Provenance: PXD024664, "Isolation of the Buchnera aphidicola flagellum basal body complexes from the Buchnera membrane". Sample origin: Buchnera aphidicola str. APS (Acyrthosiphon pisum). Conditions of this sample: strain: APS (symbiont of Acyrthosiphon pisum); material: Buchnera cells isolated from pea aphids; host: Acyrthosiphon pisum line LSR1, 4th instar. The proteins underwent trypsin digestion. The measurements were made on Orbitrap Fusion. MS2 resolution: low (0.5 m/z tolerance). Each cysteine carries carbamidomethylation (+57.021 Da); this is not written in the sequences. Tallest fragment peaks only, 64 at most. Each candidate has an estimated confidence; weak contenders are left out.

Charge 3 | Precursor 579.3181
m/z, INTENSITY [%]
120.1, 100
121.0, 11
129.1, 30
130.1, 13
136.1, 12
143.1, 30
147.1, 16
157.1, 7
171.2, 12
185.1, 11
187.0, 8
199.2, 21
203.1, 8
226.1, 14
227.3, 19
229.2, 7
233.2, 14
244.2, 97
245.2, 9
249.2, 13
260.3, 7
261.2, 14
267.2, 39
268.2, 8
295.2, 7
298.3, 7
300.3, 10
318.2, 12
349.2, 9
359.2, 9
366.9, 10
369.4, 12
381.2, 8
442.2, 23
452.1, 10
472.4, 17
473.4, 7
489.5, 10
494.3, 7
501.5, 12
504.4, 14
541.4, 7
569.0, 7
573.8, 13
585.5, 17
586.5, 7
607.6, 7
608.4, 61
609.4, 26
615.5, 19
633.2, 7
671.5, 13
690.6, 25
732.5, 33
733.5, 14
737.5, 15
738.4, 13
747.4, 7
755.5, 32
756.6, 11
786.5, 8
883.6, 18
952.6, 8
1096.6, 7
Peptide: KDALIVDMIHENIPK
Confidence in the match: 99%
Elemental formula: C77H130N20O23S | Precursor error: -0.8 ppm | Explained intensity: 27% | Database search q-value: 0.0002 | Observed mass: 1734.932 Da | Residues the ladder does not order: K1-I5, M8-H10, I13-P14
Interpreted peaks: 244.2: y(2) or b(2); 755.5: b(7); 129.1: y(1)-18; 690.6: b(12)^2; 147.1: y(1); 737.5: y(6) or b(7)-18; 226.1: b(2)-18 or y(2)-18; 369.4: y(6)^2 or b(7)-18^2; 756.6: b(7) iso1; 786.5: b(14)-18^2; 633.2: b(11)^2; 1096.6: y(9); 298.3: b(3)-17; 569.0: b(10)^2; 541.4: b(5)